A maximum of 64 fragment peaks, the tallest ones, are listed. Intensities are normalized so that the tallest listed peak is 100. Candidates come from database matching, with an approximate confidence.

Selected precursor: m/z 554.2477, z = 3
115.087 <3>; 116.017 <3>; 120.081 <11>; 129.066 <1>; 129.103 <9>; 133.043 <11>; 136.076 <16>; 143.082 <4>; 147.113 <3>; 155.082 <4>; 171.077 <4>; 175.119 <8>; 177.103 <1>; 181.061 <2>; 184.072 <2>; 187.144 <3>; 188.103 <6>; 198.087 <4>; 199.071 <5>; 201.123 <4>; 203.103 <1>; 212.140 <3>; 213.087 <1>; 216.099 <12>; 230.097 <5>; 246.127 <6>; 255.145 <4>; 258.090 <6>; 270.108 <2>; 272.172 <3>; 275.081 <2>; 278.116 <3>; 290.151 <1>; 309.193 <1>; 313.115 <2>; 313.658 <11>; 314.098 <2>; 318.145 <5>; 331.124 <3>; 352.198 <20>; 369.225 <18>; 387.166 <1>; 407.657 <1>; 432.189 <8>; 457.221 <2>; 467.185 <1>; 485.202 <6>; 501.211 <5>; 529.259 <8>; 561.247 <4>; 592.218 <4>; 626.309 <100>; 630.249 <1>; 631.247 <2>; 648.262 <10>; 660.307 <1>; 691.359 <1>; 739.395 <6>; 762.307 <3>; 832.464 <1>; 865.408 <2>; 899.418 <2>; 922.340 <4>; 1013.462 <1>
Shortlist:
1. NTDPGYNC(+57.02)LPC(+57.02)PPR (99%)
Precursor error: +4.8 ppm | Intensity explained: 79% | Bonds covered: 11 of 13
Interpreted peaks:
115.087 <3> n/a; 116.017 <3> n/a; 120.081 <11> n/a; 129.066 <1> n/a; 129.103 <9> n/a; 133.043 <11> immonium C(cam); 136.076 <16> immonium Y; 143.082 <4> n/a; 147.113 <3> n/a; 155.082 <4> internal PG; 171.077 <4> n/a; 175.119 <8> y1; 177.103 <1> n/a; 181.061 <2> n/a; 184.072 <2> n/a; 187.144 <3> n/a; 188.103 <6> a2; 198.087 <4> b2-H2O; 199.071 <5> b2-NH3; 201.123 <4> n/a; 203.103 <1> n/a; 212.140 <3> n/a; 213.087 <1> internal DP; 216.099 <12> b2; 230.097 <5> internal PC(+57.02)-CO; 246.127 <6> n/a; 255.145 <4> y2-NH3; 258.090 <6> internal PC(+57.02); 270.108 <2> internal DPG; 272.172 <3> y2; 275.081 <2> internal NC(+57.02); 278.116 <3> internal YN; 290.151 <1> n/a; 309.193 <1> n/a; 313.115 <2> b3-H2O; 313.658 <11> y5++; 314.098 <2> b3-NH3; 318.145 <5> internal PGY; 331.124 <3> b3; 352.198 <20> y3-NH3; 369.225 <18> y3; 387.166 <1> n/a; 407.657 <1> n/a; 432.189 <8> internal PGYN; 457.221 <2> n/a; 467.185 <1> b5-H2O; 485.202 <6> b5; 501.211 <5> n/a; 529.259 <8> y4; 561.247 <4> n/a; 592.218 <4> internal PGYNC(+57.02); 626.309 <100> y5; 630.249 <1> b6-H2O; 631.247 <2> n/a; 648.262 <10> b6; 660.307 <1> n/a; 691.359 <1> n/a; 739.395 <6> y6; 762.307 <3> b7; 832.464 <1> n/a; 865.408 <2> n/a; 899.418 <2> y7; 922.340 <4> b8; 1013.462 <1> y8

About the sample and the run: The sample analysed here came from Mus musculus. Sample details: strain: GAN-KP gastric cancer cells; material: extracellular vesicles from conditioned medium. Proteolysis was carried out with trypsin. Measurements were performed with Q Exactive as the instrument.